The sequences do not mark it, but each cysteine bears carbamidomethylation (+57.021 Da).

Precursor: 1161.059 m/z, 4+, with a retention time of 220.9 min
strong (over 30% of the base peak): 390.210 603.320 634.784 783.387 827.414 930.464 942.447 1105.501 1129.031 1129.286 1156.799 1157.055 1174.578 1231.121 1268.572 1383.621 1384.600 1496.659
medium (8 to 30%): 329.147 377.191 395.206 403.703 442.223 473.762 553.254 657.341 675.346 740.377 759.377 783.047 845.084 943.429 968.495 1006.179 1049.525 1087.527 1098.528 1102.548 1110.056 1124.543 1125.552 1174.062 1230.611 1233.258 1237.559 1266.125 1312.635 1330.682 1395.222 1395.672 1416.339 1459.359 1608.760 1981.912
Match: KHEAFESDLAAHQDRVEQIAAIAQELNELDYYDSHNVNTR selected as M+1
Probability correct: 0.60
Other possibilities: KHEAFESDLAAHQDRVEQ(+0.98)IAAIAQELNELDYYDSHNVNTR 0.15; KHEAFESDLAAHQ(+0.98)DRVEQIAAIAQELNELDYYDSHNVNTR 0.10
Species: Homo sapiens
Explained peaks (top candidate): y3 (390.210) | y5 (603.320) | y6 (740.377) | y7 (827.414) | y8 (942.447) | y9 (1105.501) | y9²⁺ (553.254) | y10 (1268.572) | y10²⁺ (634.784) | y12 (1496.659) | y16 (1981.912) | b3 (395.206) | b20³⁺ (759.377) | b21²⁺ (1174.062) | b21³⁺ (783.047) | b22²⁺ (1230.611) | b23²⁺ (1266.125) | b3-H2O (377.191) | int(AQE) (329.147) | b21³⁺+i (783.387) | b22²⁺+i (1231.121)

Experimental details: The sample originates from Homo sapiens. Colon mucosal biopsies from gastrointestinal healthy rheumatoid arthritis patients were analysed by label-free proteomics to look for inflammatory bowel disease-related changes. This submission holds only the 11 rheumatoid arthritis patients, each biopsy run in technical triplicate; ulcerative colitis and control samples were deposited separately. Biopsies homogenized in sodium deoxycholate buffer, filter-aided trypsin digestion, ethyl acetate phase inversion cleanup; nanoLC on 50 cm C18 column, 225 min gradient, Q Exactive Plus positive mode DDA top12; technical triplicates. Recorded for this sample: material: colon mucosa biopsy; clinical group: rheumatoid arthritis, gastrointestinal healthy; method: label-free LC-MS/MS, Q Exactive Plus, positive DDA. Digest: trypsin. Method used for fragmentation: HCD.